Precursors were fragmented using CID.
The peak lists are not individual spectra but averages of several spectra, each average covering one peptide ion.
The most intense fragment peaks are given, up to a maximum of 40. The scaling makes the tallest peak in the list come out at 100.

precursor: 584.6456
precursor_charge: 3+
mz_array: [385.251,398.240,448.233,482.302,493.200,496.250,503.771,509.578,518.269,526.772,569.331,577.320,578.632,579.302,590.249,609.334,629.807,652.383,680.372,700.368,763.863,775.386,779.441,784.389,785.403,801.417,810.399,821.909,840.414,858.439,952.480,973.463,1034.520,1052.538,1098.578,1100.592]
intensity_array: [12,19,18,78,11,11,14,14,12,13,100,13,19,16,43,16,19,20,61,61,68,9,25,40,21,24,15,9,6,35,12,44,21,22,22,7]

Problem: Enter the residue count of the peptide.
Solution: Peptide length = 17 residues.

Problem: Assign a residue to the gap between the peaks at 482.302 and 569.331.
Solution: A gap of 87.029 fits serine (S), residue mass 87.032.

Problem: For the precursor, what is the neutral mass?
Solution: Subtract 1.00728 from the m/z and multiply the result by 3: 1750.915 Da.

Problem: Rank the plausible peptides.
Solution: ALGRPNAVDGTMSPPLR [0.99]

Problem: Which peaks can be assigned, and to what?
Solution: 385.251 = y3 | 398.240 = b4 | 482.302 = y4 | 526.772 = b11 2+ | 569.331 = y5 | 578.632 = prec-H2O 3+ | 609.334 = b6 | 652.383 = a7 | 680.372 = b7 | 700.368 = y6 | 775.386 = y15-H2O 2+ | 779.441 = b8 | 784.389 = y15 2+ | 801.417 = y7 | 840.414 = y8-H2O | 858.439 = y8 | 973.463 = y9 | 1034.520 = b11-H2O | 1052.538 = b11

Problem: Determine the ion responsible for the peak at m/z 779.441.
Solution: m/z 779.441 is b8: the first 8 residues (ALGRPNAV), charge 1+.

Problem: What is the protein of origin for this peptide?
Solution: Thiamine thiazole synthase 1, chloroplastic (THI1-1, Q41738), residues 323 to 339.

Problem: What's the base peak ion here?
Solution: m/z 569.331 is identified as y5, representing the last 5 residues (SPPLR), charge 1+.

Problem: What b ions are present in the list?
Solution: b4, b6, b7, b8 and b11.